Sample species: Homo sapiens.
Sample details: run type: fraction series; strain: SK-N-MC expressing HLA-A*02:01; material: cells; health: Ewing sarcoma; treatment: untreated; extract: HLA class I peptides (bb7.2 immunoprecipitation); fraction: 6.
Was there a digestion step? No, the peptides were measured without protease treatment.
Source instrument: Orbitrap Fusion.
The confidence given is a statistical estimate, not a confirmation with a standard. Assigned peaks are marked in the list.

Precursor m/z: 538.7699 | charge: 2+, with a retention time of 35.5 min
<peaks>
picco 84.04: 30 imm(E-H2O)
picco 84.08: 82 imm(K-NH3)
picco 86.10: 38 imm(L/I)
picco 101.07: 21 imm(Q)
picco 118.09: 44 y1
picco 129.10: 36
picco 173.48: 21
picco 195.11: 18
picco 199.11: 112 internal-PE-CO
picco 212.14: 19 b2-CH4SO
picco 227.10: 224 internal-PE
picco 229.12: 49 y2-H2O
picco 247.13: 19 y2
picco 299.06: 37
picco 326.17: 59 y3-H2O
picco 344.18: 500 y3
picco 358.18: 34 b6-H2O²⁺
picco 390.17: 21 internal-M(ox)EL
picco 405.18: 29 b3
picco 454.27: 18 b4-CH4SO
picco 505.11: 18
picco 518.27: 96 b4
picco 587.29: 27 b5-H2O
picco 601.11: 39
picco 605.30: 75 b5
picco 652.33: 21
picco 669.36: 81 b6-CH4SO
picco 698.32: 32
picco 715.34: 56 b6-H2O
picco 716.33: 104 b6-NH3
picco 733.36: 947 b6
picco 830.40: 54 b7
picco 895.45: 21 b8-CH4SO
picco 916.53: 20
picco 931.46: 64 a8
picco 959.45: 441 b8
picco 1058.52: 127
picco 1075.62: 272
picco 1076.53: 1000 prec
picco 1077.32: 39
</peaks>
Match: KM(ox)ELSQPEV
Certainty: 99%
Formula: C45H77N11O17S
Precursor mass error: +3.0 ppm
Cleavages seen: 6 of 8
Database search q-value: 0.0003
Protein: Protein mono-ADP-ribosyltransferase PARP4 (PARP4, Q9UKK3)
Residues: 1249-1257
Taxon: Homo sapiens
Measured neutral mass: 1075.525 Da
Order not fixed by the main ion series: K1-E3